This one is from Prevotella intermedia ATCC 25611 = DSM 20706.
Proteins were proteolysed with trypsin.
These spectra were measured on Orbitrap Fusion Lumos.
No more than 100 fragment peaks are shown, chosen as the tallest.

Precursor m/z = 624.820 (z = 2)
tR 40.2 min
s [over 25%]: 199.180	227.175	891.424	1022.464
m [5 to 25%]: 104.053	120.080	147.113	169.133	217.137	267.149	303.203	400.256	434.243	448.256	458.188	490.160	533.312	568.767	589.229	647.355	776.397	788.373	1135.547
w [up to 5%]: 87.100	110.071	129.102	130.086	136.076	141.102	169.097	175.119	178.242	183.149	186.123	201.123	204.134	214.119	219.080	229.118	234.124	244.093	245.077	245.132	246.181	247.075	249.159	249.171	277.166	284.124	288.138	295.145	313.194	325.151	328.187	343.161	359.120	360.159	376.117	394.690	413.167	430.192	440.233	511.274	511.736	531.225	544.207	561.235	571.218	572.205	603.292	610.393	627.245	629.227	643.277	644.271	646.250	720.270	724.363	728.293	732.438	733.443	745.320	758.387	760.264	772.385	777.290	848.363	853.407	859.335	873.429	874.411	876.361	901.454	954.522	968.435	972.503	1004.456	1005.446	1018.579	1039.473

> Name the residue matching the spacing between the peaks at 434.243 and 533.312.
The two peaks differ by 99.069; this matches valine (V), residue mass 99.068.

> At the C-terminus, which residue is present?
Lysine, i.e. K.

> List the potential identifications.
LLMDENVMGVK
How sure: 99%
Next best: n/a

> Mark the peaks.
- 147.113: y1
- 246.181: y2
- 303.203: y3
- 434.243: y4
- 533.312: y5
- 647.355: y6
- 776.397: y7
- 891.424: y8
- 1022.464: y9
- 511.736: y9(2+)
- 1135.547: y10
- 227.175: b2
- 129.102: y1-H2O
- 130.086: y1-NH3
- 758.387: y7-H2O
- 1004.456: y9-H2O
- 1005.446: y9-NH3
- 199.180: a2
- 186.123: int NV-CO
- 214.119: int NV
- 217.137: int LM-CO
- 219.080: int MD-CO
- 244.093: int EN
- 245.077: int DE
- 245.132: int LM
- 247.075: int MD
- 288.138: int VMG
- 325.151: int ENV-H2O
- 343.161: int ENV
- 359.120: int DEN
- 360.159: int LMD
- 376.117: int MDE
- 458.188: int DENV
- 490.160: int MDEN
- 104.053: M immonium

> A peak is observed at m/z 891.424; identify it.
Identity of m/z 891.424: y8 - the last 8 residues (DENVMGVK), charge 1+.